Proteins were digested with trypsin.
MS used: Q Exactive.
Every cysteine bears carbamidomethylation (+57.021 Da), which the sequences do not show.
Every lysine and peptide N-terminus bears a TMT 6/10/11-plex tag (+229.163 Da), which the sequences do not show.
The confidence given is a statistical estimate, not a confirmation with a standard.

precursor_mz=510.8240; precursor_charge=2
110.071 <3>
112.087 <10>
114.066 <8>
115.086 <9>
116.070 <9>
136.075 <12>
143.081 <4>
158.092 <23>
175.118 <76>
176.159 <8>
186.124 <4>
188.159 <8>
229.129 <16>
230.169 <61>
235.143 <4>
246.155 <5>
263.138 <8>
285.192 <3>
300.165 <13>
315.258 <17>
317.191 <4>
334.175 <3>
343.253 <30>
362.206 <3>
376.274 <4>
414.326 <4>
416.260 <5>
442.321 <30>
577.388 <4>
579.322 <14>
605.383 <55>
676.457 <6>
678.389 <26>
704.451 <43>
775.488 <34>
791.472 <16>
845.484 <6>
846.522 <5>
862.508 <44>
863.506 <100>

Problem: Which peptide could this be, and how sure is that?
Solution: LVYVAAR, almost certain, 99%

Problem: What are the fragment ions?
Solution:
175.118: y1
230.169: cleaved tag
605.383: b3
704.451: b4
775.488: b5
442.321: b2
343.253: b1
678.389: y6
158.092: y1-NH3
315.258: a1
229.129: y2-NH3
579.322: y5
300.165: y3-NH3
136.075: imm(Y)
112.087: imm(R-NH3)
115.086: int AA-CO
263.138: int VY
676.457: a4
846.522: b6
416.260: y4
246.155: y2
577.388: a3
414.326: a2
143.081: int AA
317.191: y3
235.143: int VY-CO
334.175: int YVA
362.206: int VYV

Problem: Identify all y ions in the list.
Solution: y1, y2, y3, y4, y5 and y6.

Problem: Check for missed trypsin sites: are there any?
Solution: None present.

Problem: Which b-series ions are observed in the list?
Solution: b1, b2, b3, b4, b5 and b6.